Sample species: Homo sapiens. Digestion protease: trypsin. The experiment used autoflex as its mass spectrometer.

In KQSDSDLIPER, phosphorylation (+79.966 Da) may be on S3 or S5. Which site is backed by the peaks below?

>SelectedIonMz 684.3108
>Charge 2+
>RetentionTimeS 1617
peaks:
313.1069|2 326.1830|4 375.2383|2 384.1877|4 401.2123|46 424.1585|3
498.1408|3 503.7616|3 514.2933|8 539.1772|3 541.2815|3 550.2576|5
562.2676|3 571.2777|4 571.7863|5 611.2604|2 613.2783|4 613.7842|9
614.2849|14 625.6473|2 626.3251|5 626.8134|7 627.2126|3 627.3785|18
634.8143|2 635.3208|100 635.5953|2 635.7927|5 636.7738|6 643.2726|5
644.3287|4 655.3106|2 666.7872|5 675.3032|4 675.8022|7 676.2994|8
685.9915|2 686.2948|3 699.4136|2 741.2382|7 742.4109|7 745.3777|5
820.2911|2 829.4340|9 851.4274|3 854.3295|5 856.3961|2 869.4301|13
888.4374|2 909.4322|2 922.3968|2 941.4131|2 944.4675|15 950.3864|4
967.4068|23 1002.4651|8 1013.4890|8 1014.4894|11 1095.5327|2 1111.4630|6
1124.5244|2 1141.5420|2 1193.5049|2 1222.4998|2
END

Site assignment: S3 (KQS[+79.9663]DSDLIPER). The ion evidence from b4 at 539.1772, y7 at 829.4340 and y8 at 944.4675 matches a modified S3 and not a modification on S5.

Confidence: near certain, 99%
What each peak is: y3 +PER (401.2123); y4 +I (514.2933); y5 +L (627.3785); y6 +D (742.4109); y7 +S (829.4340); y8 +D (944.4675); y9 +S[+79.9663] (1111.4630); b3 +KQS[+79.9663] (424.1585); b4 +D (539.1772); b6 +SD (741.2382); b7 +L (854.3295); b8 +I (967.4068); b10 +PE (1193.5049); y3-NH3 (384.1877); y9-H3PO4 (1013.4890); y10-H3PO4 (1141.5420); y10-NH3 (1222.4998); y10-H3PO4++ (571.2777); y10-H2O++ (611.2604); b3-H3PO4 (326.1830); b6-H3PO4 (643.2726); b8-H3PO4 (869.4301); b8-NH3 (950.3864); b10-H3PO4 (1095.5327); p-H3PO4++ (635.3208); p-H2O++ (675.3032); p-NH3++ (675.8022); p-NH3++ M+1 (676.2994)